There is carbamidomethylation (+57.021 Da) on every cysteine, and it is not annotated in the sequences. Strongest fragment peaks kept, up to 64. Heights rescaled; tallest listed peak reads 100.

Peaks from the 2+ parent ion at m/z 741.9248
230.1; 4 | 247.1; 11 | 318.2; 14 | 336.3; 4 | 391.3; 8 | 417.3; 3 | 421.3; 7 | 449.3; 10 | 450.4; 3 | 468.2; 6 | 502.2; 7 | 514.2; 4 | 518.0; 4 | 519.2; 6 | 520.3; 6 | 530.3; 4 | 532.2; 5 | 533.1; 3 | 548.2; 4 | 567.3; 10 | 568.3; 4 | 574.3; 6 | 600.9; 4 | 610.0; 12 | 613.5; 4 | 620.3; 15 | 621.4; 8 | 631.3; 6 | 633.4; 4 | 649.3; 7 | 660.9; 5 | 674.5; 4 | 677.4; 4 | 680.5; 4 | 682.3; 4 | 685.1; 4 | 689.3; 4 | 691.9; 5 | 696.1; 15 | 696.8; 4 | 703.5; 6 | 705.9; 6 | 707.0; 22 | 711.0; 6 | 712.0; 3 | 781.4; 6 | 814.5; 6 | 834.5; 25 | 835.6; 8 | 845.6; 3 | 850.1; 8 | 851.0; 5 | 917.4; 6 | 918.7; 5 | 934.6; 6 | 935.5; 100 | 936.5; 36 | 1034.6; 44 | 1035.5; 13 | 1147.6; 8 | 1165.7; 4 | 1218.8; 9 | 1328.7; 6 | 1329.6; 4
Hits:
#1 YTALVTLTTQHVK[Label:13C(6)15N(2)], probability 99%
PTMs: a heavy SILAC label on K13
Calculated mass: 1481.8333 Da
Error: +1.2 ppm
Explained intensity: 67%
Bonds covered: 9 of 12
Order not fixed by the main ion series: Y1-T2, L7-T8, H11-V12
Fragment ions:
* 247.1 = b2-18
* 318.2 = b3-18
* 391.3 = y3
* 421.3 = a4
* 449.3 = b4
* 450.4 = b4 M+1
* 468.2 = y8^2
* 502.2 = y4-17
* 519.2 = y4
* 530.3 = b5-18
* 548.2 = b5
* 574.3 = y10^2
* 610.0 = y11^2
* 620.3 = y5
* 631.3 = b6-18
* 649.3 = b6
* 703.5 = y6-18
* 834.5 = y7
* 835.6 = y7 M+1
* 845.6 = b8-18
* 917.4 = y8-18
* 935.5 = y8
* 936.5 = y8 M+1
* 1034.6 = y9
* 1035.5 = y9 M+1
* 1147.6 = y10
* 1218.8 = y11
* 1328.7 = b12
* 1329.6 = b12 M+1

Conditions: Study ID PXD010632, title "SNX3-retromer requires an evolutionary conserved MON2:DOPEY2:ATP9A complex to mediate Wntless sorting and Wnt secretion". The sample derives from Homo sapiens. Recorded for this sample: strain: RPE-1; material: cell lysate; extract: GFP nanotrap immunoprecipitation; silac channels: GFP (light), GFP-SNX3 (medium), GFP-SNX12 (heavy). The digest was prepared with trypsin. Acquisition details: instrument LTQ Orbitrap Velos, fragmentation CID. Low-resolution MS/MS; allow 0.5 m/z on fragment masses.